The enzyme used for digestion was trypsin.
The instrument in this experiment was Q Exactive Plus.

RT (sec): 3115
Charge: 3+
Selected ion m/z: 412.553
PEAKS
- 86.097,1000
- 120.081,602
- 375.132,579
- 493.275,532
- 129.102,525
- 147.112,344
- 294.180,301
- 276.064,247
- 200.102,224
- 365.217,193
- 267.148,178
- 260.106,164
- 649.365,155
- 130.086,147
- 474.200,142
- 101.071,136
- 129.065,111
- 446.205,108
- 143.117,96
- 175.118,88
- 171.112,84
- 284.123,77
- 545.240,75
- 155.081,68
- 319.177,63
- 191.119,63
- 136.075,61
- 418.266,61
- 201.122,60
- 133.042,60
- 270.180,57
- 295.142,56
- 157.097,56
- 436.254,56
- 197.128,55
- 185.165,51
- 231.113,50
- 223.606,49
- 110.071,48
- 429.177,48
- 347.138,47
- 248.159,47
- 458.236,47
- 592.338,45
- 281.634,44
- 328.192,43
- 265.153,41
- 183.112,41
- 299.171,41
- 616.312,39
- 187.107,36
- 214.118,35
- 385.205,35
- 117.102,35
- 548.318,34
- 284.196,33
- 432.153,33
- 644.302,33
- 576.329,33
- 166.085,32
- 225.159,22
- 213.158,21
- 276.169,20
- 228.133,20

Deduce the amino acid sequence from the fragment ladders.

In neutral form, the 3+ precursor at m/z 412.553 has a mass of 1234.637 Da.

y ladder, read from the C-terminal end, beginning with water plus a proton (19.018):
y1 147.112: +128.094 = K
y2 294.180: +147.068 = F
y3 365.217: +71.037 = A
y4 436.254: +71.037 = A
y5 493.275: +57.021 = G
y6 592.338: +99.063 = V
y7 649.365: +57.027 = G
Final y -> MH+: 586.28 = a gap that this step does not resolve

b series, N-terminal end first, starting from the mass of a proton (1.007):
b2 260.106: +259.099 = perhaps C(+57.02) + V, or M + Q (order unknown)
b3 375.132: +115.026 = D
b4 474.200: +99.068 = V
b6 644.302: +170.102 = perhaps A + V, or G + L/I (order unknown)

Across the two ladders, b 474.200 to the complement of y 649.365: 113.09 = L/I

Combined: <259.099>DVLGVGAAFK. These steps give only the mass of each gap. I and L are not distinguished.

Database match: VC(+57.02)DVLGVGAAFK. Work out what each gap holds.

259.099 = VC(+57.02) (calculated 259.099)
Calculated mass 1234.638 Da; observed 1234.637 Da.

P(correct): 0.99
Peaks accounted for:
* 86.097 = immonium L/I
* 101.071 = internal GA-CO
* 120.081 = immonium F
* 129.065 = internal GA
* 129.102 = y1-H2O
* 130.086 = y1-NH3
* 133.042 = immonium C(cam)
* 143.117 = internal LG-CO
* 147.112 = y1
* 157.097 = internal GV
* 171.112 = internal LG
* 183.112 = y3++
* 185.165 = internal VL-CO
* 200.102 = internal GAA
* 213.158 = internal VL
* 214.118 = internal GVG
* 228.133 = internal VGA
* 260.106 = b2
* 270.180 = internal VLG
* 276.064 = internal C(+57.02)D
* 276.169 = y2-H2O
* 294.180 = y2
* 299.171 = internal VGAA
* 347.138 = a3
* 365.217 = y3
* 375.132 = b3
* 385.205 = internal DVLG
* 436.254 = y4
* 446.205 = a4
* 474.200 = b4
* 493.275 = y5
* 592.338 = y6
* 616.312 = a6
* 644.302 = b6
* 649.365 = y7